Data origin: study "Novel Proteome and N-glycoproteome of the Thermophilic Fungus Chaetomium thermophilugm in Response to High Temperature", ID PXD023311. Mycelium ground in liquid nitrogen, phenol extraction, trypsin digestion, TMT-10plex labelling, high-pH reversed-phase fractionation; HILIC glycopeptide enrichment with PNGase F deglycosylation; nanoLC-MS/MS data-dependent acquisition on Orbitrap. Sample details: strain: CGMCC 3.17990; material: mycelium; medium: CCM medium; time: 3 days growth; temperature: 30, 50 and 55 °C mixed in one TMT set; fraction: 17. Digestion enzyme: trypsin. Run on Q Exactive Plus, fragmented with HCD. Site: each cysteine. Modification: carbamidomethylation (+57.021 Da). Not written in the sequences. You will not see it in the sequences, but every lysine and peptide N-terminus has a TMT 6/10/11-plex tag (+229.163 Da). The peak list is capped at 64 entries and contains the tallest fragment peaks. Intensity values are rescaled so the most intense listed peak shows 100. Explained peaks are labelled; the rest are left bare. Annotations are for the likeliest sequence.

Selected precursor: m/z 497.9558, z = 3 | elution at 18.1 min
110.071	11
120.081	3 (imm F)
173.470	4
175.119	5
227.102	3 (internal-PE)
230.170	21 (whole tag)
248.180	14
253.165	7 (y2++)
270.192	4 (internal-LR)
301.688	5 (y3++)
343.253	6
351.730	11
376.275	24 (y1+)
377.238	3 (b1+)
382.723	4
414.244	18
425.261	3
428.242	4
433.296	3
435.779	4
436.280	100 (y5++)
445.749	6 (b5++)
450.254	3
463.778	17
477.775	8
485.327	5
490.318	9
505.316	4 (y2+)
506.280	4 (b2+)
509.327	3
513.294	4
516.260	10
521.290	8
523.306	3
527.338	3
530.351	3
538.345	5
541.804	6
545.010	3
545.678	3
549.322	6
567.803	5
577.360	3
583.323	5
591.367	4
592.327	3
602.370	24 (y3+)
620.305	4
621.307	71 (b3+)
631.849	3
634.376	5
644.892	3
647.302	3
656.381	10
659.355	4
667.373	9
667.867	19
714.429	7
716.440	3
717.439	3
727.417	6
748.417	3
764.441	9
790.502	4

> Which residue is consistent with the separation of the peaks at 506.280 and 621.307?
The peaks are 115.027 apart, matching aspartate (D) with residue mass 115.027.

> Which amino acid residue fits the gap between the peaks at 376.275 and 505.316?
The difference is 129.041, which corresponds to glutamate (E), residue mass 129.043.

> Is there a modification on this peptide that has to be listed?
No modifications to list.

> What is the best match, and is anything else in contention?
{"FEDLRPEK": "99%"}

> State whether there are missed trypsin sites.
No missed cleavages.

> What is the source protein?
T-complex protein 1 subunit epsilon (CTHT_0044220, G0S918, Chaetomium thermophilum), residues 351 to 358.

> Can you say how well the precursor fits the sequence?
The expected m/z is 497.9572, making the error -2.9 ppm.

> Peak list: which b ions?
b1, b2, b3 and b5.